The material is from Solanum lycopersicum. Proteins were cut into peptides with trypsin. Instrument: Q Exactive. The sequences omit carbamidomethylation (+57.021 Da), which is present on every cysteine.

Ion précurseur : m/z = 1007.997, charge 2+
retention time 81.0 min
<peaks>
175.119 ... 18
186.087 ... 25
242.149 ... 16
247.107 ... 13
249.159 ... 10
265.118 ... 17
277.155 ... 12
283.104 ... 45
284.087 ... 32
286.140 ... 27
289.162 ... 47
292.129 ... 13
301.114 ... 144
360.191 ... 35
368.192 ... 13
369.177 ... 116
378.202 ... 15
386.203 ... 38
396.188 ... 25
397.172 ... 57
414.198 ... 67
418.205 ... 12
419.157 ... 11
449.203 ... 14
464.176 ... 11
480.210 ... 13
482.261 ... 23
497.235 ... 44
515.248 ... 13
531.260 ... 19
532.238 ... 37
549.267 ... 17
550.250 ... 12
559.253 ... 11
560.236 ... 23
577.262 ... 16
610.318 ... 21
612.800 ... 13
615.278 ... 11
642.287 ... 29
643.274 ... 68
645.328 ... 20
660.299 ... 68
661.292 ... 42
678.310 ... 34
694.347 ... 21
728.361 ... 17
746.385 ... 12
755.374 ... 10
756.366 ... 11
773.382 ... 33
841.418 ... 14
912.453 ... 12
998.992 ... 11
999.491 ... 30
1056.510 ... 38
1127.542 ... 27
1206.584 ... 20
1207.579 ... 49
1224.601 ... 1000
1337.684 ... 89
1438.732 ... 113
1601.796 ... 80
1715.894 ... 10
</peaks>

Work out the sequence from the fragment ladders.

Neutral mass 2013.979 Da (precursor m/z 1007.997, 2+).

With water plus a proton (19.018) as the starting point, the y ladder from the C-terminus reads:
y1 175.119: +156.101 = R
y2 289.162: +114.043 = N
y3 418.205: +129.043 = E
y5 694.347: +276.142 = maybe L/I + Y; order not shown
y6 841.418: +147.071 = F
y7 912.453: +71.035 = A
y8 999.491: +87.038 = S
y9 1056.510: +57.019 = G
y10 1127.542: +71.032 = A
y11 1224.601: +97.059 = P
y12 1337.684: +113.083 = L/I
y13 1438.732: +101.048 = T
y14 1601.796: +163.064 = Y
Remainder from the last y ion to MH+: 413.19 = unidentified residues

b series, N-terminal end first, starting from the mass of a proton (1.007):
b2 186.087: +185.080 = maybe A + N, or G + Q; order not shown
b3 301.114: +115.027 = D
b4 414.198: +113.084 = L/I
b5 577.262: +163.064 = Y
b6 678.310: +101.048 = T

Result: {185.080}DLYTLPAGSAF{276.142}ENR, incomplete where a mass is shown. Each L may be isoleucine.

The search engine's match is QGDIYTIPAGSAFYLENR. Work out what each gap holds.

185.080 Da is QG, whose residues add up to 185.080.
276.142 Da is YL, whose residues add up to 276.147.
Total: 2013.980 Da calculated, 2013.979 Da from the precursor.

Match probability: 0.99
Fragment ions: {"1224.601": "y11", "301.114": "b3", "1438.732": "y13", "1337.684": "y12", "1601.796": "y14", "660.299": "b6-H2O", "414.198": "b4", "397.172": "b4-NH3", "1207.579": "y11-NH3", "289.162": "y2", "283.104": "b3-H2O", "386.203": "a4", "1056.510": "y9", "360.191": "int. IYT-H2O", "678.310": "b6", "773.382": "b7-H2O", "284.087": "b3-NH3", "999.491": "y8", "1127.542": "y10", "286.140": "int. GDI", "396.188": "b4-H2O", "186.087": "b2", "560.236": "b5-NH3", "694.347": "y5", "1206.584": "y11-H2O", "531.260": "int. PAGSAF", "175.119": "y1", "549.267": "a5", "265.118": "int. YT", "577.262": "b5", "378.202": "int. IYT", "449.203": "int. GDIY", "841.418": "y6", "247.107": "int. YT-H2O", "612.800": "y11 2+", "277.155": "int. IY", "418.205": "y3", "912.453": "y7", "559.253": "b5-H2O", "998.992": "prec-H2O 2+", "249.159": "int. IY-CO"}